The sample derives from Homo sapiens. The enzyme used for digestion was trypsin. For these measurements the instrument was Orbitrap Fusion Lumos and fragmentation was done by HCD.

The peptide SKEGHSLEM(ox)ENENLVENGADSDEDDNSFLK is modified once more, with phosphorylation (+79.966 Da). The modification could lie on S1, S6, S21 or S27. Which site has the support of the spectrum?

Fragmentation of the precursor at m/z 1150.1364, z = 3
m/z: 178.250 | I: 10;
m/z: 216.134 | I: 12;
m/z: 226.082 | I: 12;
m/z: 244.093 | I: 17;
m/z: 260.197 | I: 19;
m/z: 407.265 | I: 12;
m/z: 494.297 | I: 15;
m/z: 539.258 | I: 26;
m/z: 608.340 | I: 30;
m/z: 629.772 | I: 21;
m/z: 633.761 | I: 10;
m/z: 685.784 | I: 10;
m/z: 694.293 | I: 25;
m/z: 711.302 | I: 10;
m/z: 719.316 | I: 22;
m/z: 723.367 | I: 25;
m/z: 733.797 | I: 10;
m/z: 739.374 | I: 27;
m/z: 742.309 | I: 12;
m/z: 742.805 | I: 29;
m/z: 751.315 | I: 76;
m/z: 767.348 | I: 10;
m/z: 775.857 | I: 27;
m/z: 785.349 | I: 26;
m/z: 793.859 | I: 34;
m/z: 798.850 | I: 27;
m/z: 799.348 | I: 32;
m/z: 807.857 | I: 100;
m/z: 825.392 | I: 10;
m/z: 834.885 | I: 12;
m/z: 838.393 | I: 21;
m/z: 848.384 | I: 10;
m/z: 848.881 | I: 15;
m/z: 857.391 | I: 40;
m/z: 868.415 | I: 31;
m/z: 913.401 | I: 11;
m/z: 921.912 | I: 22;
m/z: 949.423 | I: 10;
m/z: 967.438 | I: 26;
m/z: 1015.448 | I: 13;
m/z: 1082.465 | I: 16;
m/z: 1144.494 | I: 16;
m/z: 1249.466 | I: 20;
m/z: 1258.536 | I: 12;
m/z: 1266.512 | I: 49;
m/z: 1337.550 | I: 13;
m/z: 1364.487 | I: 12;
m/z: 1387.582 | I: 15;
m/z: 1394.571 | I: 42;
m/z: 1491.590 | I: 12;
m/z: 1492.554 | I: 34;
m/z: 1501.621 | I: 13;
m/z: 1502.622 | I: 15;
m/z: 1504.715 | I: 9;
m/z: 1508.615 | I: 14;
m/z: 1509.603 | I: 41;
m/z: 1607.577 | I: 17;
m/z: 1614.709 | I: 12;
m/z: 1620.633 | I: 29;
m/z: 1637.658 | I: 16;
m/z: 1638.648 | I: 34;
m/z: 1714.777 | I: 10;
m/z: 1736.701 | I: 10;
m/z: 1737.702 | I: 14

Modification site S21, peptide SKEGHSLEM(ox)ENENLVENGADS(ph)DEDDNSFLK. Localization to S21 is in line with y5 at 608.340, y6 at 723.367 and y8 at 967.438; localization to S27 is not. The assignment to S21 agrees with b13++ at 751.315, b14++ at 807.857 and b15++ at 857.391, while the assignment to S6 does not. S21, not S1, is consistent with b13++ at 751.315, b14++ at 807.857 and b15++ at 857.391.

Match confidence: secure, 99%
Matched peaks: 807.857 = b14++; 751.315 = b13++; 1266.512 = y11-H3PO4; 1394.571 = y13-H3PO4; 857.391 = b15++; 1492.554 = y13; 799.348 = b14-NH3++; 868.415 = b8; 608.340 = y5; 742.805 = b13-NH3++; 798.850 = b14-H2O++; 739.374 = b7; 967.438 = y8; 539.258 = b5; 723.367 = y6; 694.293 = b12++; 921.912 = b16++; 838.393 = y7; 629.772 = b11++; 1249.466 = y10; 260.197 = y2; 244.093 = internal EN; 1082.465 = y9; 1637.658 = y15-H3PO4; 1144.494 = b10; 848.881 = b15-NH3++; 1502.622 = b13 13C; 1387.582 = b12; 494.297 = y4; 1508.615 = y14-H3PO4; 1015.448 = b9; 1337.550 = y12-H3PO4; 1501.621 = b13; 1258.536 = b11; 742.309 = b13-H2O++; 216.134 = b2; 1614.709 = b14; 407.265 = y3; 1364.487 = y11; 226.082 = internal EN-H2O; 913.401 = b16-NH3++; 848.384 = b15-H2O++; 633.761 = y11-H3PO4++; 685.784 = b12-NH3++; 949.423 = y8-H2O